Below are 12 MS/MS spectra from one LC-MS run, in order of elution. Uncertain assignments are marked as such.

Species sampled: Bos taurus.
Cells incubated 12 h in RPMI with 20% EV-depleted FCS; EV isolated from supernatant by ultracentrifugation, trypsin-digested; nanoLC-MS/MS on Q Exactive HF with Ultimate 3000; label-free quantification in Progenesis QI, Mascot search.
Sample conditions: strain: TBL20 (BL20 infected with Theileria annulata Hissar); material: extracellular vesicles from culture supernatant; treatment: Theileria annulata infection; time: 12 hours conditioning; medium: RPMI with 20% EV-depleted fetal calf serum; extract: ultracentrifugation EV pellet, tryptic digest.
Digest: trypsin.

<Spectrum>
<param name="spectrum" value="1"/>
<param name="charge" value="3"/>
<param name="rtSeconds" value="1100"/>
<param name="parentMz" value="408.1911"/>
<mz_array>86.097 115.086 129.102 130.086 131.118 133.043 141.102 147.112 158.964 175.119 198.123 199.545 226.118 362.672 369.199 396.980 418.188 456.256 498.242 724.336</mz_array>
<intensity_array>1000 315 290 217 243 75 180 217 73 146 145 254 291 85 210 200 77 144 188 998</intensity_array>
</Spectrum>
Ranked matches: no confident match
Precursor neutral mass: 1221.551 Da

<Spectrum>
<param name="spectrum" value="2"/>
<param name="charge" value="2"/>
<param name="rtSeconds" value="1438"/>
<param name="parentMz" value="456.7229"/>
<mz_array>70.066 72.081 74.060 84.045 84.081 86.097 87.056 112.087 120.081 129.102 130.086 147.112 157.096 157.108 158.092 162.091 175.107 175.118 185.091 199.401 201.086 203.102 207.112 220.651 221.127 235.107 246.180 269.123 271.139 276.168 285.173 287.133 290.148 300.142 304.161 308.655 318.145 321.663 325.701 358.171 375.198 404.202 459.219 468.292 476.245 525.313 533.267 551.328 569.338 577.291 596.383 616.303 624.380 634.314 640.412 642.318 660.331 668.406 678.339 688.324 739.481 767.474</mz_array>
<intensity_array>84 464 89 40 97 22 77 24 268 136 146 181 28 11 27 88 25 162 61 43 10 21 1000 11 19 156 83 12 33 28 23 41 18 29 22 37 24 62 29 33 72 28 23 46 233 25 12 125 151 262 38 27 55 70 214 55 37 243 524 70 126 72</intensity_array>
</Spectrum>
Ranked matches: {"YATSVSER": 0.80, "anything else": 0.20}
Precursor neutral mass: 911.431 Da
Ion assignments: a2 (207.112); y6 (678.339); imm V (72.081); y5 (577.291); y1 (175.118); b2 (235.107); imm T (74.060); y2-NH3 (287.133); imm E-H2O (84.045); y6-H2O (660.331); y1-NH3 (158.092); b3-H2O (318.145); imm R-NH3 (112.087); y2 (304.161); y1-H2O (157.108)

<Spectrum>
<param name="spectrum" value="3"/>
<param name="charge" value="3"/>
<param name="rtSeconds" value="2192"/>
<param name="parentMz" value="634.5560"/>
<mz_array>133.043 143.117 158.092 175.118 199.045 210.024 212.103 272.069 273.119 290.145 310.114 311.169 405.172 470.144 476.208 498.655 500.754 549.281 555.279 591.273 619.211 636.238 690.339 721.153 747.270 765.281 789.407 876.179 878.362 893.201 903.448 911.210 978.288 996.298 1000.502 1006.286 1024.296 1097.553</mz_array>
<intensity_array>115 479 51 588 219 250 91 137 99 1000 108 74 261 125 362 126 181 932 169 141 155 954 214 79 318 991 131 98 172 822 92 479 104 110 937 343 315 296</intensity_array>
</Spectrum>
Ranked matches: no confident match
Precursor neutral mass: 1900.646 Da

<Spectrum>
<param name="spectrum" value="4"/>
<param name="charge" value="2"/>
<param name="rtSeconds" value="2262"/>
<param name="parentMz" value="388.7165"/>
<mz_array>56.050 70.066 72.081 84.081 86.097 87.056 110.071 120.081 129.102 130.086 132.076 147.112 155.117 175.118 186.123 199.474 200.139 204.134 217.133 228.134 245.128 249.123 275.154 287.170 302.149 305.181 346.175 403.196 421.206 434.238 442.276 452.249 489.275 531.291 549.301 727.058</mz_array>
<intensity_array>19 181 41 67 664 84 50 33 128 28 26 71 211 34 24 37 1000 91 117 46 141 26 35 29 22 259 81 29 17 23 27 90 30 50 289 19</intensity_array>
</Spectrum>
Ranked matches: no reliable match
Precursor neutral mass: 775.418 Da

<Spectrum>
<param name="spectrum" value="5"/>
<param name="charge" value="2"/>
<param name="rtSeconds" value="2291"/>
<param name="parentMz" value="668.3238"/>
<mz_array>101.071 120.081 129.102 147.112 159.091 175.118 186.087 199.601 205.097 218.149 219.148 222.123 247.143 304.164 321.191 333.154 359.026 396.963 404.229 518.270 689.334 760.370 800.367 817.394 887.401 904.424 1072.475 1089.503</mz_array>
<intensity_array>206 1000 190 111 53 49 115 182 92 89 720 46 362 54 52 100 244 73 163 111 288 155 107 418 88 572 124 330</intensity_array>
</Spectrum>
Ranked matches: no confident match
Precursor neutral mass: 1334.633 Da

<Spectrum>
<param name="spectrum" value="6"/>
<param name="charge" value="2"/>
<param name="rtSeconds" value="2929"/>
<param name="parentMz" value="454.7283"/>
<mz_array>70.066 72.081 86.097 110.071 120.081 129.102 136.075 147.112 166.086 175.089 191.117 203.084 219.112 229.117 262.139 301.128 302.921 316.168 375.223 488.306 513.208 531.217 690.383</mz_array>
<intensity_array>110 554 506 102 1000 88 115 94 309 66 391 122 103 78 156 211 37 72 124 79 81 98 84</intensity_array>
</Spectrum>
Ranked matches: unidentified
Precursor neutral mass: 907.442 Da

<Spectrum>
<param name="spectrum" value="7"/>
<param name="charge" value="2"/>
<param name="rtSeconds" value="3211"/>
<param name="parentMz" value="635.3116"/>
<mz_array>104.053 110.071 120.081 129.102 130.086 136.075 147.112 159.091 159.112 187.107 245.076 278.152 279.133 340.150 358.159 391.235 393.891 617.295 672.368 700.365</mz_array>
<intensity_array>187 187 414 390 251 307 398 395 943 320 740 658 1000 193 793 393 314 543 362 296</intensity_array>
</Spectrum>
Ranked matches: unidentified
Precursor neutral mass: 1268.609 Da

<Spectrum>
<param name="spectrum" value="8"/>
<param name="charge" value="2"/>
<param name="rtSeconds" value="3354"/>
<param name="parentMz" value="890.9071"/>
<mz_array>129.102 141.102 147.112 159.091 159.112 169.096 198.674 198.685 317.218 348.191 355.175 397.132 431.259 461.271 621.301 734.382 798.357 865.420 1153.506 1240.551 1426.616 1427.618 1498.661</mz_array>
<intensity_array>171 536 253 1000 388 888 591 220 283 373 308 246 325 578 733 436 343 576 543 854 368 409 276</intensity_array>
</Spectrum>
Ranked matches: no peptide assigned
Precursor neutral mass: 1779.800 Da

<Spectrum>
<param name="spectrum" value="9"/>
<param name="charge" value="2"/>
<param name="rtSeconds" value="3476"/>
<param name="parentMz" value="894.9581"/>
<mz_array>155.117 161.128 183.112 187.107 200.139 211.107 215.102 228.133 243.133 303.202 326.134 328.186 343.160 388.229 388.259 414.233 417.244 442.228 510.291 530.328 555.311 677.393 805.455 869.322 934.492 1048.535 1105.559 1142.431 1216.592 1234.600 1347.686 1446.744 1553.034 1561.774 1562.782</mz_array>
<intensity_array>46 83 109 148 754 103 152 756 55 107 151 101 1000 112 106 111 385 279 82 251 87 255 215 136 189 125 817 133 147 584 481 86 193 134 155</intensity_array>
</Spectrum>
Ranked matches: unknown
Precursor neutral mass: 1787.902 Da

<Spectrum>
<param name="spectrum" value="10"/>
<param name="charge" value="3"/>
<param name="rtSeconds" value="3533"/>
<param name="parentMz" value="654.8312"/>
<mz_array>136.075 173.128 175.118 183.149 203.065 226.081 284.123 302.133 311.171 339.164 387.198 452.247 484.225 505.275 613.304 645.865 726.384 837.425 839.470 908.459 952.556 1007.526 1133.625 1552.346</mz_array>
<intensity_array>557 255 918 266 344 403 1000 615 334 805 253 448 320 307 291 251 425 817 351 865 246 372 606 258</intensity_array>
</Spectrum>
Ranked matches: unassigned
Precursor neutral mass: 1961.472 Da

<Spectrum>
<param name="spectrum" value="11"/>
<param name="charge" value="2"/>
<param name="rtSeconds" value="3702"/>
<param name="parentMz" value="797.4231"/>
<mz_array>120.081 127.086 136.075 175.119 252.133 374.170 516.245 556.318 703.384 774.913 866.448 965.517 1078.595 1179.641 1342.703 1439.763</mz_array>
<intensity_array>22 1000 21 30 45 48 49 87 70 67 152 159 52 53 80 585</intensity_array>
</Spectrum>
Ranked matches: unassigned
Precursor neutral mass: 1592.832 Da

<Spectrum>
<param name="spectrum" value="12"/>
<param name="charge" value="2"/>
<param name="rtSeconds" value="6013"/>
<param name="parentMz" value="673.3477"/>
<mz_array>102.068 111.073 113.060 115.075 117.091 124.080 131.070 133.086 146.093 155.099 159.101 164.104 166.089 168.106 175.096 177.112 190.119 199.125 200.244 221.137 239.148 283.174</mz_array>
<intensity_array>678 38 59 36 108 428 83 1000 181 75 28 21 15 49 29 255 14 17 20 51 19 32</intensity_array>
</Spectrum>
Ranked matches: no reliable match
Precursor neutral mass: 1344.681 Da